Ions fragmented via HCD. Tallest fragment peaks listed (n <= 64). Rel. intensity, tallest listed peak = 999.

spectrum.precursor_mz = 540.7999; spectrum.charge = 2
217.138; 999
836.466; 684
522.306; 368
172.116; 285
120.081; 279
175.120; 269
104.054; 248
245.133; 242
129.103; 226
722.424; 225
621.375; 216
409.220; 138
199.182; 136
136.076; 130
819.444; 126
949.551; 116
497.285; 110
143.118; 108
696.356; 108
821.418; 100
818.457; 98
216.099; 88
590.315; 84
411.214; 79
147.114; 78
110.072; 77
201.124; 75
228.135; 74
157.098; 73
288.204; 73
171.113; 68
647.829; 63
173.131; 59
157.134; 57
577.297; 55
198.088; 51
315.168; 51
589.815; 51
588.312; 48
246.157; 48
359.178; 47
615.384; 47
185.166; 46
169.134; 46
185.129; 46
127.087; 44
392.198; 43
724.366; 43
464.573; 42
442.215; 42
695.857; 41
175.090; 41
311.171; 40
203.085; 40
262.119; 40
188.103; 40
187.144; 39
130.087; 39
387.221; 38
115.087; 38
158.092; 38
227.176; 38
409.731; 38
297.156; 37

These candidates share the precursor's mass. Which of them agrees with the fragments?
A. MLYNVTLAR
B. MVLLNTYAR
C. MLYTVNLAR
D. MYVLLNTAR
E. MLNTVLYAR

E: MLNTVLYAR. Tally of matched b and y ions: 5 for A, 4 for B, 5 for C, 3 for D and 10 for E.

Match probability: 99%
Peak labels:
217.138: a2
836.466: y7
522.306: y4
175.120: y1
104.054: immonium M
245.133: b2
722.424: y6
621.375: y5
409.220: y3
136.076: immonium Y
819.444: y7-NH3
949.551: y8
818.457: y7-H2O
216.099: int. NT
201.124: int. TV
228.135: int. LN
173.131: int. TV-CO
198.088: int. NT-H2O
315.168: int. NTV
246.157: y2
359.178: b3
392.198: y3-NH3
442.215: b4-H2O
188.103: int. NT-CO
158.092: y1-NH3
409.731: y7-H2O²⁺
297.156: int. NTV-H2O